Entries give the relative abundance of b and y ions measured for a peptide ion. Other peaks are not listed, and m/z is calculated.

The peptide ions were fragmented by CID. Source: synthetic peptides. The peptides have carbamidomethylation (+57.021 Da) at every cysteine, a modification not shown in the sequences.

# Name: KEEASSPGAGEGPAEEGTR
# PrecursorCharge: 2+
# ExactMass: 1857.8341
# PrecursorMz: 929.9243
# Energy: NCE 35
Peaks
276.167 = 1 "y2"
333.188 = 6 "y3"
387.187 = 2 "b3"
458.225 = 3 "b4"
462.231 = 9 "y4"
473.217 = 1 "y9++"
537.247 = 1 "y11++"
545.257 = 4 "b5"
591.273 = 3 "y5"
599.273 = 1 "b13++"
614.284 = 13 "y13++"
632.289 = 12 "b6"
634.791 = 1 "b14++"
657.800 = 2 "y14++"
662.310 = 1 "y6"
699.313 = 1 "b15++"
701.316 = 1 "y15++"
729.341 = 1 "b7"
736.834 = 1 "y16++"
759.363 = 8 "y7"
763.834 = 1 "b16++"
786.363 = 1 "b8"
801.356 = 2 "y17++"
816.385 = 36 "y8"
842.868 = 1 "b18++"
857.400 = 8 "b9"
865.877 = 8 "y18++"
914.421 = 3 "b10"
945.427 = 4 "y9"
1002.449 = 24 "y10"
1043.464 = 13 "b11"
1073.486 = 6 "y11"
1100.485 = 2 "b12"
1130.507 = 9 "y12"
1197.538 = 1 "b13"
1227.560 = 100 "y13"
1268.575 = 2 "b14"
1314.592 = 19 "y14"
1397.618 = 6 "b15"
1401.624 = 13 "y15"
1472.661 = 7 "y16"
1526.661 = 4 "b16"
1583.682 = 2 "b17"
1601.704 = 5 "y17"
1684.730 = 2 "b18"
1730.746 = 1 "y18"

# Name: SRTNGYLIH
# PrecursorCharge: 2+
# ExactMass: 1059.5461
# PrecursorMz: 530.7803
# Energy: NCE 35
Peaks
156.077 = 22 "y1"
230.119 = 1 "b4++"
244.140 = 2 "b2"
269.161 = 11 "y2"
273.158 = 1 "y4++"
340.162 = 3 "b6++"
345.188 = 1 "b3"
382.245 = 5 "y3"
396.704 = 2 "b7++"
409.214 = 1 "y7++"
453.246 = 2 "b8++"
459.231 = 3 "b4"
487.264 = 2 "y8++"
516.253 = 14 "b5"
545.308 = 2 "y4"
602.330 = 2 "y5"
679.316 = 9 "b6"
716.373 = 1 "y6"
792.400 = 31 "b7"
817.420 = 3 "y7"
905.484 = 100 "b8"
973.521 = 1 "y8"

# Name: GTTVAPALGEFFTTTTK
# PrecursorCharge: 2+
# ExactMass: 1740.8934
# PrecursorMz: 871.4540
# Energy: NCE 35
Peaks
248.160 = 1 "y2"
260.124 = 1 "b3"
349.208 = 2 "y3"
359.193 = 2 "b4"
430.230 = 9 "b5"
450.256 = 2 "y4"
527.282 = 1 "b6"
551.304 = 4 "y5"
598.320 = 1 "b7"
608.316 = 1 "y11++"
656.843 = 19 "y12++"
692.361 = 12 "y13++"
698.372 = 3 "y6"
711.404 = 12 "b8"
741.896 = 3 "y14++"
768.425 = 2 "b9"
792.419 = 2 "y15++"
842.943 = 1 "y16++"
845.440 = 5 "y7"
897.468 = 2 "b10"
974.483 = 5 "y8"
1031.504 = 34 "y9"
1044.536 = 2 "b11"
1144.589 = 7 "y10"
1191.604 = 2 "b12"
1215.626 = 3 "y11"
1292.652 = 2 "b13"
1312.678 = 100 "y12"
1383.715 = 19 "y13"
1393.700 = 1 "b14"
1482.784 = 1 "y14"
1494.747 = 1 "b15"
1583.832 = 1 "y15"
1595.795 = 1 "b16"

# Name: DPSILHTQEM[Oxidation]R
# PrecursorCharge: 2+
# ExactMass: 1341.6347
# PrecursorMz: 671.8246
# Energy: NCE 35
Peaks
213.087 = 1 "b2"
300.119 = 1 "b3"
322.154 = 2 "y2"
340.655 = 1 "y5++"
382.701 = 1 "b7++"
409.185 = 1 "y6++"
413.203 = 1 "b4"
451.197 = 1 "y3"
465.727 = 1 "y7++"
511.251 = 1 "b9++"
522.269 = 2 "y8++"
526.287 = 4 "b5"
565.785 = 5 "y9++"
579.255 = 2 "y4"
614.311 = 100 "y10++"
663.346 = 12 "b6"
680.303 = 3 "y5"
764.394 = 1 "b7"
817.362 = 10 "y6"
892.452 = 1 "b8"
930.446 = 8 "y7"
1021.495 = 3 "b9"
1043.530 = 1 "y8"
1130.562 = 1 "y9"
1168.530 = 1 "b10"
1227.615 = 1 "y10"